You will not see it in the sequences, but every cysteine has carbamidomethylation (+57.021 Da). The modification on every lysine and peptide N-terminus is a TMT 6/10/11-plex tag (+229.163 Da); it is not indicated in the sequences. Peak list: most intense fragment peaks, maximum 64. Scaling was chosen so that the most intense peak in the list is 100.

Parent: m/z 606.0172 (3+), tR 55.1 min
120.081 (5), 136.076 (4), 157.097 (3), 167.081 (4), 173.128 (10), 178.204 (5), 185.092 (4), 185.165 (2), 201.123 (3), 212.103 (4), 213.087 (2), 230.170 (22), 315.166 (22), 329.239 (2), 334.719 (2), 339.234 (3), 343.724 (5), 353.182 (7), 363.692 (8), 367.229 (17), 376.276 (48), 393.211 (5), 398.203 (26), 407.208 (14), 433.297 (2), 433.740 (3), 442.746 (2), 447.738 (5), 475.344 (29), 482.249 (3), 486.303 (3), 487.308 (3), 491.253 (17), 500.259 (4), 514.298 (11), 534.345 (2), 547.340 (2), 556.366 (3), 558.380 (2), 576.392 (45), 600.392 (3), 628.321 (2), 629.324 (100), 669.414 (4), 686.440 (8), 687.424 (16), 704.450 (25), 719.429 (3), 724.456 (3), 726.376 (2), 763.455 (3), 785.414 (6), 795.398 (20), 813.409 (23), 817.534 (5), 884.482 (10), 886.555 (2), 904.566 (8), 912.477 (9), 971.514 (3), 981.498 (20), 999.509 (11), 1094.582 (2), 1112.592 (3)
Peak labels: 376.28 y1 | 475.34 y2 | 576.39 y3 | 704.45 y4 | 817.53 y5 | 904.57 y6 | 367.23 b1 | 514.30 b2 | 629.32 b3 | 315.17 b3²⁺ | 726.38 b4 | 363.69 b4²⁺ | 813.41 b5 | 407.21 b5²⁺ | 912.48 b6 | 999.51 b7 | 500.26 b7²⁺ | 1112.59 b8 | 558.38 y3-H2O | 686.44 y4-H2O | 687.42 y4-NH3 | 343.72 y4-H2O²⁺ | 886.56 y6-H2O | 795.40 b5-H2O | 398.20 b5-H2O²⁺ | 447.74 b6-H2O²⁺ | 981.50 b7-H2O | 491.25 b7-H2O²⁺ | 1094.58 b8-H2O | 339.23 a1 | 486.30 a2 | 785.41 a5 | 884.48 a6 | 971.51 a7 | 157.10 PS-CO internal | 167.08 PS-H2O internal | 173.13 SL-CO internal | 185.09 PS internal | 201.12 SL internal | 213.09 DP internal | 120.08 immonium F | 230.17 cleaved tag
Leading candidate: HFDPSVSLQTVK
Est. probability: 99%
Close rivals: none
Modifications: only the fixed ones; Chemical formula: C77[13C]8H136N18[15N]2O23; Intensity explained: 89%; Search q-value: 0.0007

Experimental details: organism=Mus musculus. The sample: run type: fraction series; material: liver; genotype: Hlcs floxed; time: 24 h fasted; tmt mix: eGFP-injected control and iCre-injected Hlcs liver knockout; fraction: 7. The digestion used trypsin. Acquisition details: instrument Orbitrap Fusion Lumos, fragmentation HCD.